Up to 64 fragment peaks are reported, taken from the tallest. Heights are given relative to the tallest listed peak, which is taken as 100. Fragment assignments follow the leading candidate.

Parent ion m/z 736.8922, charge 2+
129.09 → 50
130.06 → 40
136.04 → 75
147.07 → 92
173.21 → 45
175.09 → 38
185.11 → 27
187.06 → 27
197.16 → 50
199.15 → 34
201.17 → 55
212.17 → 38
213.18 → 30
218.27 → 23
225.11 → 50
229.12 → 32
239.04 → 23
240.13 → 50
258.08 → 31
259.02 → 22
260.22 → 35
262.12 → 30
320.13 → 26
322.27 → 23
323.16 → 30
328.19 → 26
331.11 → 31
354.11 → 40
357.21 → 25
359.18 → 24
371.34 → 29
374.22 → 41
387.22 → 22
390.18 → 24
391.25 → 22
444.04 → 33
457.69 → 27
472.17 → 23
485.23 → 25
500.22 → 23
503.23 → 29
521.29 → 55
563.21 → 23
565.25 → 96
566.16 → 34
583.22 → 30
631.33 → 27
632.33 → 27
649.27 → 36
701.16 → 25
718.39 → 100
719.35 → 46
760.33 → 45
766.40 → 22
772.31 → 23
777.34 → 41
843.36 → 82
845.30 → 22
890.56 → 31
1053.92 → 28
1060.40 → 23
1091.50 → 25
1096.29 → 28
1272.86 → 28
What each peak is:
y1 +K: 147.07
y2 +I: 260.22
y3 +N: 374.22
y4 +F: 521.29
y5 +Q: 649.27
y6 +Q: 777.34
y7 +L: 890.56
b2 +(-nh3)-QL: 225.11
b3 +E: 354.11
b5 +QT: 583.22
y1-H2O: 129.09
y3-NH3: 357.21
y4-H2O: 503.23
y5-H2O: 631.33
b5-H2O: 565.25
a2: 197.16
b5-H2O 13C: 566.16
First choice: (-nh3)-QLEQTLQQFNIK
Chance of being right: 0.99
Calculated monoisotopic mass: 1471.7671 Da
Share of listed intensity explained: 33%
Bonds covered: 9 of 11
Protein: Arfaptin-2 (Arfip2, Q8K221)
Location: 315-326
Neutral mass: 1471.770 Da

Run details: Source species: Mus musculus. Experimental condition: material: spinal cord lysate; extract: SDS-PAGE gel slice, in-gel trypsin digest. The measurements were made on Orbitrap Fusion Lumos. The fragment scans are low resolution (about ±0.5 m/z).